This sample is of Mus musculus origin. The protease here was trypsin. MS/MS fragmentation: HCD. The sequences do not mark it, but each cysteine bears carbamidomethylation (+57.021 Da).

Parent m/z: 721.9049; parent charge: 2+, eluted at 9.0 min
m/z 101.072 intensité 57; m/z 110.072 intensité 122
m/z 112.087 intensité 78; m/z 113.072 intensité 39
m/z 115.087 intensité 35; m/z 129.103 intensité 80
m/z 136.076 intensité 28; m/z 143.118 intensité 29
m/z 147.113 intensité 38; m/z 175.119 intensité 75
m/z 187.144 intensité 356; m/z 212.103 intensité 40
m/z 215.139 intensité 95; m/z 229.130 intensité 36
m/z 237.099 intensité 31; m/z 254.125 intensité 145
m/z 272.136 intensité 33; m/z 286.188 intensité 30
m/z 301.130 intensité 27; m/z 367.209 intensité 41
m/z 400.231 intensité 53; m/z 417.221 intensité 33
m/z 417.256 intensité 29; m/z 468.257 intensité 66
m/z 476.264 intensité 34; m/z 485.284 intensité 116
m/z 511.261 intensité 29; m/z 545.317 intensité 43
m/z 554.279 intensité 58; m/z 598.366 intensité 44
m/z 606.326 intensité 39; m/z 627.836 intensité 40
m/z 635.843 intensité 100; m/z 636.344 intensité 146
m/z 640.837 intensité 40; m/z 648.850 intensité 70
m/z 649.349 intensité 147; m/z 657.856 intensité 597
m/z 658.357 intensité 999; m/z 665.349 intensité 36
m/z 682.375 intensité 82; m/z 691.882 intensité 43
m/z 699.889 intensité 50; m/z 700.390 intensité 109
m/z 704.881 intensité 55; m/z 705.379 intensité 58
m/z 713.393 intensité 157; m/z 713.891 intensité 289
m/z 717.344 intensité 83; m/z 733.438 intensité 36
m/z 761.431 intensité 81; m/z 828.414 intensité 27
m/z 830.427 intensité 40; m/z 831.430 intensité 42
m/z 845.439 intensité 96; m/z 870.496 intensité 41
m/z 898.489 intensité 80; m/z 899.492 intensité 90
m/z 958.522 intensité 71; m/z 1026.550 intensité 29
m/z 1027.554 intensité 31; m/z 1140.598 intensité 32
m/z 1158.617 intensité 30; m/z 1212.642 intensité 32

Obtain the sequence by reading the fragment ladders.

Charge 2+ and m/z 721.9049 put the neutral mass of the precursor at 1441.795 Da.

y series, read from the C-terminus, starting from water plus a proton (19.018):
y1 147.113: +128.095 = K
y3 417.256: +270.143 = a gap, perhaps N + R
y4 545.317: +128.061 = Q
y5 682.375: +137.058 = H
y6 845.439: +163.064 = Y
y7 958.522: +113.083 = L/I
Last y -> MH+ (whole peptide): 484.28 = unidentified residues

The b ladder begins at 1.007 (a proton) and is read from the N-terminus:
b2 215.139: +214.132 = a gap, perhaps L/I + T
b4 485.284: +270.145 = a gap, perhaps N + R
b5 598.366: +113.082 = L/I
b6 761.431: +163.065 = Y
b7 898.489: +137.058 = H
b8 1026.550: +128.061 = Q
b9 1140.598: +114.048 = N
MH+ less water exceeds the last b ion by 284.19, corresponding to a gap, perhaps K + R

Between the cleavages of b 1140.598 and y 147.113, by the precursor mass: 156.10 = R

These steps get as far as [gap 214.132][gap 270.145]LYHQNRK, leaving the gaps open. I and L are not distinguished.

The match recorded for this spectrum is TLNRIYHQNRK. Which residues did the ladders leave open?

Gap 214.132 -> TL (214.132)
Gap 270.145 -> NR (270.144)
Its calculated mass is 1441.790 Da, and the precursor gives 1441.795.

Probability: 99%
Fragment assignments: 101.072 -> imm Q, 110.072 -> imm H, 112.087 -> imm R-NH3, 129.103 -> y1-H2O, 136.076 -> imm Y, 147.113 -> y1, 187.144 -> a2, 215.139 -> b2, 286.188 -> y2-NH3, 400.231 -> y3-NH3, 417.256 -> y3, 468.257 -> b4-NH3, 485.284 -> b4, 545.317 -> y4, 598.366 -> b5, 606.326 -> y9-NH3++, 648.850 -> b10++, 665.349 -> y5-NH3, 682.375 -> y5, 713.393 -> precursor-NH3++, 733.438 -> a6, 761.431 -> b6, 828.414 -> y6-NH3, 845.439 -> y6, 870.496 -> a7, 898.489 -> b7, 899.492 -> b7 M+1, 958.522 -> y7, 1026.550 -> b8, 1027.554 -> b8 M+1, 1140.598 -> b9